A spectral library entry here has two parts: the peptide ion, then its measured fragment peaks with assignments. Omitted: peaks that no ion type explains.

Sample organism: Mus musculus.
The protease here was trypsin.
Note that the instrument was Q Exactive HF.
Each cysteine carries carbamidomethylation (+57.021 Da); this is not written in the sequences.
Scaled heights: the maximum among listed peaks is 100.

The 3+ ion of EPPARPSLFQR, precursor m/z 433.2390
112.087;3 immonium R-NH3
120.081;11 immonium F
141.102;3 int. PA-CO
158.093;3 y1-NH3
169.098;3 int. PA
175.119;17 y1
209.092;17 b2-H2O
286.153;3 y2-NH3
325.200;6 int. PAR
450.245;5 y3
622.367;4 int. PARPSL
747.415;25 y6
974.555;18 y8
1054.583;7 y9-NH3
1071.608;100 y9
Confidence: 0.99